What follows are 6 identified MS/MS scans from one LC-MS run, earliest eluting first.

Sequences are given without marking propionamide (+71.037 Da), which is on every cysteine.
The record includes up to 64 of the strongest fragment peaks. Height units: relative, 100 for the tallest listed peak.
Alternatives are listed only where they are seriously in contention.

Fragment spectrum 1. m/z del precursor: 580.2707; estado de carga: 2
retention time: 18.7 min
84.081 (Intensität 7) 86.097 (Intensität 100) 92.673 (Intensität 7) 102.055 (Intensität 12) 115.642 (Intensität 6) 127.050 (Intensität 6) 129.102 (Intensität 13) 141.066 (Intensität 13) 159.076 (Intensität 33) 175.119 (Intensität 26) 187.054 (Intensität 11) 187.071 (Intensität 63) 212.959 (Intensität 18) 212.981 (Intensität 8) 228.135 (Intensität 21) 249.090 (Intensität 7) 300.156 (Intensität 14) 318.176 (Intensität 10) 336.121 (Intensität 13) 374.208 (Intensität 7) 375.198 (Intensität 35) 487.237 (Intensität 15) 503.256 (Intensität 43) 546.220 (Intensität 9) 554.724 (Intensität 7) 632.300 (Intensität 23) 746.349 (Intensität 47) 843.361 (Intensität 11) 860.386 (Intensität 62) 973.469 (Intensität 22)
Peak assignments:
ion	m/z
y1	175.119
y2	318.176
y3	375.198
y4	503.256
y5	632.300
y6	746.349
y7	860.386
y8	973.469
y8 2+	487.237
b2	187.071
b3	300.156
y7-NH3	843.361
a2	159.076
int(LN)	228.135
L/I immonium	86.097
E immonium	102.055
Top candidate: GELNNEQGE(+14.02)R (good)

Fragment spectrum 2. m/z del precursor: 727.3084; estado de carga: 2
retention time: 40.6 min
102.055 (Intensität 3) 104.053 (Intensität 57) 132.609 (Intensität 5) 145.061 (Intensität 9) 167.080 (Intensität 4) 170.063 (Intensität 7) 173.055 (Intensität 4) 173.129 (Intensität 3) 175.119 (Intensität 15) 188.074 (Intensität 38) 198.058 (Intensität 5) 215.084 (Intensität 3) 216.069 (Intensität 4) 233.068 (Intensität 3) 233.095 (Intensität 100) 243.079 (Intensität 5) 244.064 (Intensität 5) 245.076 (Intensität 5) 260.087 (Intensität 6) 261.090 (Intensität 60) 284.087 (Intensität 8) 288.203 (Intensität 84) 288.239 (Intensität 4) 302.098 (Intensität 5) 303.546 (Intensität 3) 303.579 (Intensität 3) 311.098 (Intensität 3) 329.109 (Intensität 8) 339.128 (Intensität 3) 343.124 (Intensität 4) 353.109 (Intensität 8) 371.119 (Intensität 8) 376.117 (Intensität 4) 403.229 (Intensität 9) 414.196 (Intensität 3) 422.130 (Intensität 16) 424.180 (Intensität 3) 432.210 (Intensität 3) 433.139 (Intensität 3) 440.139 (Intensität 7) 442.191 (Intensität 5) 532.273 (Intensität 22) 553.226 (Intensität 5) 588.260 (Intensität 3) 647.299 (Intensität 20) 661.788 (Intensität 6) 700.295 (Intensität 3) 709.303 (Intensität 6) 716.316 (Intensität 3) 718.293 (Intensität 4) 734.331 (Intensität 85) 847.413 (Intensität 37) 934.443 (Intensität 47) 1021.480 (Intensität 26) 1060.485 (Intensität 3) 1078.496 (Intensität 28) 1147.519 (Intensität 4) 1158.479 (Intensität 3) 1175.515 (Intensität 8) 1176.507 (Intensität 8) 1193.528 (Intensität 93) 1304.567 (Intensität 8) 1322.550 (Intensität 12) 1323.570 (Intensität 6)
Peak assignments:
ion	m/z
y1	175.119
y2	288.203
y3	403.229
y4	532.273
y5	647.299
y6	734.331
y7	847.413
y8	934.443
y9	1021.480
y10	1078.496
y11	1193.528
y12 2+	661.788
b2	261.090
b3	376.117
b4	433.139
y6-H2O	716.316
y10-H2O	1060.485
y11-H2O	1175.515
y11-NH3	1176.507
y11-H2O 2+	588.260
y12-H2O	1304.567
b2-H2O	243.079
a2	233.095
int(GS)	145.061
int(N(+0.98)G)	173.055
int(EN(+0.98))	245.076
int(N(+0.98)GS)	260.087
int(EN(+0.98)G-H2O)	284.087
int(EN(+0.98)G)	302.098
E immonium	102.055
M immonium	104.053
Top candidate: MEN(+0.98)GSSLSDEDLR (firm)

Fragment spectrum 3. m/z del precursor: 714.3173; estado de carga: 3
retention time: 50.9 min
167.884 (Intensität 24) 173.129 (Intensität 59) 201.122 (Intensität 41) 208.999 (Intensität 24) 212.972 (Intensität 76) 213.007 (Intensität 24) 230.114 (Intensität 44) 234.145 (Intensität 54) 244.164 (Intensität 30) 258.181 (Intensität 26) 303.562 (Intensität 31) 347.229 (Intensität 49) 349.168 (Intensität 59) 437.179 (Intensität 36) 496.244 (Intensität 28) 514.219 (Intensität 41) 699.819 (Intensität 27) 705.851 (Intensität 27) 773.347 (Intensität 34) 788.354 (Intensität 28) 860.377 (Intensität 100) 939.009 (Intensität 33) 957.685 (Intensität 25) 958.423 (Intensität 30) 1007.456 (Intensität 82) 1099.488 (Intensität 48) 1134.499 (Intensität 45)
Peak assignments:
ion	m/z
y2	234.145
y3	349.168
y4	496.244
y6	773.347
y7	860.377
y8	1007.456
b8	788.354
b12	1134.499
b10-H2O	958.423
Top candidate: KGEQNSSGTSSAFSNYFN(+0.98)SK (good)

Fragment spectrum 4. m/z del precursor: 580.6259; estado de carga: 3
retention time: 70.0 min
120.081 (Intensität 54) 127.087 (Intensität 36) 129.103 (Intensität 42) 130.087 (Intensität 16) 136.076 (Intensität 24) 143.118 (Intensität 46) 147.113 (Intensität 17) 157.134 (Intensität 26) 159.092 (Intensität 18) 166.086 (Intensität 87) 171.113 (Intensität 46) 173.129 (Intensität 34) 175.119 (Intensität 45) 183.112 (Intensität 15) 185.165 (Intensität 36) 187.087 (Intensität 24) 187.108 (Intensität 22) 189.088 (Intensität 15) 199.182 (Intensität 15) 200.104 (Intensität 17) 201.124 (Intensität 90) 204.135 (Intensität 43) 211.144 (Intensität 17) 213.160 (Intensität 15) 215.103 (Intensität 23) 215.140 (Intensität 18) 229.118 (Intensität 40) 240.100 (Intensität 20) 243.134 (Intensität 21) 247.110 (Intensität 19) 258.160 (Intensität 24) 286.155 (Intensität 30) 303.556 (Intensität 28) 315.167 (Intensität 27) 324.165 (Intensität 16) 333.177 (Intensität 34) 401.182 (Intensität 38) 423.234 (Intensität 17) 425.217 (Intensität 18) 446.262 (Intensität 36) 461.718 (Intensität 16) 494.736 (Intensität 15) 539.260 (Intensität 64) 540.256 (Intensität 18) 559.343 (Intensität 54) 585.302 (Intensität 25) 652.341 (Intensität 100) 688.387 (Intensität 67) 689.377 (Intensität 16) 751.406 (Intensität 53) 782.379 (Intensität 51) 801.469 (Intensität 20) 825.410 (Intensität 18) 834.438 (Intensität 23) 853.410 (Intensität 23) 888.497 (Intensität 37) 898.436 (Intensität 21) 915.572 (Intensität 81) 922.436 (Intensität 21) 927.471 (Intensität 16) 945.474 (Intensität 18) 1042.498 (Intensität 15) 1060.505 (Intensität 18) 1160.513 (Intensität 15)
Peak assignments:
ion	m/z
y1	175.119
y3	425.217
y4	539.260
y5	652.341
y6	751.406
y7	898.436
b2	286.155
b3	401.182
b5	585.302
a2	258.160
int(LNS)	315.167
Y immonium	136.076
W immonium	159.092
Top candidate: VWDLAQQM(+15.99)VLNSYR with an M+1 precursor (firm)

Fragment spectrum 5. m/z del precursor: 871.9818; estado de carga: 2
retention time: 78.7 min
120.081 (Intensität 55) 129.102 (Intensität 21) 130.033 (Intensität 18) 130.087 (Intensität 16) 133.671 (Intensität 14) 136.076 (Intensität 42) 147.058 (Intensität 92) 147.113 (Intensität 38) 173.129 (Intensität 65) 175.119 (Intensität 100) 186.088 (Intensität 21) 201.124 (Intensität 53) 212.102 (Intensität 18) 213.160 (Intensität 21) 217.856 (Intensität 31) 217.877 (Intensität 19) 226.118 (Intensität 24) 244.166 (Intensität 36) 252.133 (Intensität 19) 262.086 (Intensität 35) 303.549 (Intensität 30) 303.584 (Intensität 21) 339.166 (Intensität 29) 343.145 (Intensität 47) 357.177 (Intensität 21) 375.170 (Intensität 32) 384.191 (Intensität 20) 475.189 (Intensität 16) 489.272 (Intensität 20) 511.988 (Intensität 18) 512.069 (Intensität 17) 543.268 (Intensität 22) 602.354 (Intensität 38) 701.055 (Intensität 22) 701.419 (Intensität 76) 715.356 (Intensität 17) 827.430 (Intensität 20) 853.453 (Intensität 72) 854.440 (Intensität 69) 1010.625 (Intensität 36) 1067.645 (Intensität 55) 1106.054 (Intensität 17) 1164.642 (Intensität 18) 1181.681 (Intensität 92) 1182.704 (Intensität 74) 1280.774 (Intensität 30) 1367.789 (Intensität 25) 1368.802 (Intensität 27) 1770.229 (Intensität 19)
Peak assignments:
ion	m/z
y1	147.113
y4	489.272
y5	602.354
y6	701.419
y9	1010.625
y10	1067.645
y11	1181.681
y13	1367.789
b2	201.124
b3	375.170
y1-H2O	129.102
y1-NH3	130.087
a2	173.129
int(LDQ)	357.177
y13 13C	1368.802
Top candidate: TVCSVNGPLVVLDQVK with an M+1 precursor (firm)

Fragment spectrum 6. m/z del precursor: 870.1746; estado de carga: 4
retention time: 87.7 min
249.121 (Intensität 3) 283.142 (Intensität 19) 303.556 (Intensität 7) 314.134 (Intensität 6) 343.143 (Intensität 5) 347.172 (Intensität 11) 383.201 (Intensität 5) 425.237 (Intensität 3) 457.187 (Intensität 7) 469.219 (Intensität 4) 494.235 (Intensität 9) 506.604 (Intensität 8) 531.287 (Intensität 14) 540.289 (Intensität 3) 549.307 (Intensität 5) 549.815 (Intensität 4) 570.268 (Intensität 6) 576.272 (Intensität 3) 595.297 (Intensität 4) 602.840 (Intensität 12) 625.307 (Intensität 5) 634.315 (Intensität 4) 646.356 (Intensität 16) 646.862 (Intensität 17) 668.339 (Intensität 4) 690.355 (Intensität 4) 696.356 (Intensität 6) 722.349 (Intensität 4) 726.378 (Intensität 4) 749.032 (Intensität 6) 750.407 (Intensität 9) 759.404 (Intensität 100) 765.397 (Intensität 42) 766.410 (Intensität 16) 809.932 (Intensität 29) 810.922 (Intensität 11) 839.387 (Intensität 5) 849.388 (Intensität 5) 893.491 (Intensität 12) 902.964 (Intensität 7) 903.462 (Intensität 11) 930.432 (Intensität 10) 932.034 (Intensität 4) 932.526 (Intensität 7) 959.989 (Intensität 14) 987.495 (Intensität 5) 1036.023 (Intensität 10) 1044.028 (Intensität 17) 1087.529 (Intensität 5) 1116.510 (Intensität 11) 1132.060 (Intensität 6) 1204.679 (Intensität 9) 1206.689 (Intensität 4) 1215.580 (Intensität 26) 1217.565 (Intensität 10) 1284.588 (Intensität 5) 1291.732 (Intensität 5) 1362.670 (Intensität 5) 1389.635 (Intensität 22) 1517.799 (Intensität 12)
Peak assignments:
ion	m/z
y5	531.287
y6	668.339
y7	765.397
y7 2+	383.201
y8	893.491
y11	1204.679
y11 2+	602.840
y12	1291.732
y12 2+	646.356
y14	1517.799
y14 2+	759.404
y14 3+	506.604
y15 2+	809.932
y15 3+	540.289
y16 2+	902.964
y17 2+	959.989
y19 2+	1044.028
y19 3+	696.356
b3	347.172
b4	494.235
b6	722.349
b8	930.432
b10	1116.510
b11	1215.580
b12	1389.635
y14-H2O 2+	750.407
b5-NH3	576.272
int(PES)	314.134
int(CPA)	343.143
int(CPAN)	457.187
int(PANW)	469.219
int(PANWT)	570.268
y12 2+ 13C	646.862
y16 2+ 13C	903.462
Top candidate: AFQFVEAHGEVCPANWTPESPTIKPHPTASR with an M+2 precursor (firm)

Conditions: Origin (species): Bos taurus. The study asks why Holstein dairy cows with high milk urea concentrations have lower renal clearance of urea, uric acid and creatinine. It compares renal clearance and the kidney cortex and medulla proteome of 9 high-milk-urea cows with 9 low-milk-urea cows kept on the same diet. Sample conditions: strain: German Holstein; material: kidney cortex and medulla; medium: total mixed ration, 15% crude protein. Enzyme used for proteolysis: trypsin. Instrument = Q Exactive HF.